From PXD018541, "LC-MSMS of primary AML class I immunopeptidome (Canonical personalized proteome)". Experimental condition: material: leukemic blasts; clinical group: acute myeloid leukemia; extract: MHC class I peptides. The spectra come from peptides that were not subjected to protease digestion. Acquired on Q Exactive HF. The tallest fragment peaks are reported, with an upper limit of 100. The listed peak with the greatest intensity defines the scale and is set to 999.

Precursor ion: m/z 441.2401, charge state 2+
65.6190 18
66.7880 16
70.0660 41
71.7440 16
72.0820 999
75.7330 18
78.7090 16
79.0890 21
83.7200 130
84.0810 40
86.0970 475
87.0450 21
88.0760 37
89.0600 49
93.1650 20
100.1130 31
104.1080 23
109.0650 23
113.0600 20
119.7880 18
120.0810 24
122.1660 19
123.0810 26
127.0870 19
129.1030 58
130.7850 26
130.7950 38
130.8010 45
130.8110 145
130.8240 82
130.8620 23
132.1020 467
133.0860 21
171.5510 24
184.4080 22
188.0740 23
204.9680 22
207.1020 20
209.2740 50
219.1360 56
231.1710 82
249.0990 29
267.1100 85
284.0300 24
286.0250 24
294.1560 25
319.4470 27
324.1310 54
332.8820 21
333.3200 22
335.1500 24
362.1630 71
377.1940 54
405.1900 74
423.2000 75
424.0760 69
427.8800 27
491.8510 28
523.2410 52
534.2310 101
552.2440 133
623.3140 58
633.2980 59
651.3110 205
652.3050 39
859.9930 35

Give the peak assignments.
72.0820 -> imm(V), 86.0970 -> imm(L/I), 132.1020 -> y1, 231.1710 -> y2, 249.0990 -> b2-H2O, 267.1100 -> b2, 294.1560 -> internal-HGV, 324.1310 -> b3, 405.1900 -> b4-H2O, 423.2000 -> b4, 534.2310 -> b5-H2O, 552.2440 -> b5, 623.3140 -> a6, 633.2980 -> b6-H2O, 651.3110 -> b6

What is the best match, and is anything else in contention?
EHGVEVVL
Probability correct: 99%
Alternatives: none found